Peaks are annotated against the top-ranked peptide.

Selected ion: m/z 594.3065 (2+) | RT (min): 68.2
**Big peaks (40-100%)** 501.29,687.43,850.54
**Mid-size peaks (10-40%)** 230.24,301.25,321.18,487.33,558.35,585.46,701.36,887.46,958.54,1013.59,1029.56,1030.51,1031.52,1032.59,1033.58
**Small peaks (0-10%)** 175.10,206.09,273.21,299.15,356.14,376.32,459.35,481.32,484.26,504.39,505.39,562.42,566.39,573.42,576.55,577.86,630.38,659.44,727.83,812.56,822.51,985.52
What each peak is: {"y1": 175.10, "a1": 273.21, "b1": 301.25, "y2-NH3": 321.18, "a2": 459.35, "y3-NH3": 484.26, "b2": 487.33, "y3": 501.29, "b3": 558.35, "parent-H2O^2": 585.46, "y4": 630.38, "a4": 659.44, "b4": 687.43, "y5": 701.36, "a5": 822.51, "b5": 850.54, "y6": 887.46, "a6": 985.52, "b6": 1013.59}
What it could be:
* [+229.1629]-AWAEYYR	99%
Bond coverage: 6 of 6 | Observed mass: 1186.598 Da | Termini: one end was not made by the enzyme | Residues whose order the peaks leave open: none

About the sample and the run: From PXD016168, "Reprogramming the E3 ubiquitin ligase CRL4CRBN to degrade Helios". Sample source (organism): Homo sapiens. Recorded for this sample: run type: fraction series; strain: Jurkat; material: cells; health: T-cell acute lymphoblastic leukemia cell line; time: 4 hours; tmt channels: vehicle (DMSO) x3, ALV1 1 µM, ALV2 1 µM; fraction: 15. Digestion protease: trypsin. How were the spectra acquired? On Orbitrap Fusion Lumos, using CID. Expect fragment mass errors of up to 0.5 m/z.